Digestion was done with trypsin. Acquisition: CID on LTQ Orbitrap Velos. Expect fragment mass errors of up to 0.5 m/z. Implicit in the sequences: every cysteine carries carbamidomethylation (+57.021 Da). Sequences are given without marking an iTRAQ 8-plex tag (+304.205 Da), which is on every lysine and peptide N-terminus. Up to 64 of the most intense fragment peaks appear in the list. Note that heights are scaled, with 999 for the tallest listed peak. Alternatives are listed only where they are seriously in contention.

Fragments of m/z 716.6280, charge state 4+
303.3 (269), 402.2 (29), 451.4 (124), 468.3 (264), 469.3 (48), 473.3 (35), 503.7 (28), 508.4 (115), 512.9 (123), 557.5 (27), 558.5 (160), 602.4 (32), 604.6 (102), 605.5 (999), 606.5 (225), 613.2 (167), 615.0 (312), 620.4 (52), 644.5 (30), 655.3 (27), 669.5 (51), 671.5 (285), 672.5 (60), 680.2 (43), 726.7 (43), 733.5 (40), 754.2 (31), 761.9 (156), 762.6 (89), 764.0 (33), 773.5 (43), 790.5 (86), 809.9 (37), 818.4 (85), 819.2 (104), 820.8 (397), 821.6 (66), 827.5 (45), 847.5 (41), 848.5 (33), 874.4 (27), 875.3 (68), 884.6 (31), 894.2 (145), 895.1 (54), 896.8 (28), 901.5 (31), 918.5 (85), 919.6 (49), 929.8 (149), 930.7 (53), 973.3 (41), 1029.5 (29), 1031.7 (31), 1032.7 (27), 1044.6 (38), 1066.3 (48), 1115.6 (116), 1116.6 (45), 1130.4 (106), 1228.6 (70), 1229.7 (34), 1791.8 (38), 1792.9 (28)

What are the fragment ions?
451.4 y1
508.4 y2
605.5 y3
303.3 y3++
733.5 y4
790.5 y5
613.2 y9++
669.5 y10++
726.7 y11++
761.9 y12++
818.4 y13++
875.3 y14++
468.3 b1
827.5 b4
884.6 b5
1044.6 b6
1115.6 b7
558.5 b7++
1228.6 b8
615.0 b8++
671.5 b9++
764.0 b11++
820.8 b12++
894.2 b13++
929.8 b14++
973.3 b15++
1066.3 b17++
1130.4 b18++
773.5 y5-NH3
469.3 b1 13C
606.5 y3 13C
1116.6 b7 13C
1229.7 b8 13C

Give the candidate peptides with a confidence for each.
YPDFGCALLANLFASEGQPGK, probability 0.99

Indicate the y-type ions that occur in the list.
y1, y2, y3, y4, y5, y9, y10, y11, y12, y13 and y14.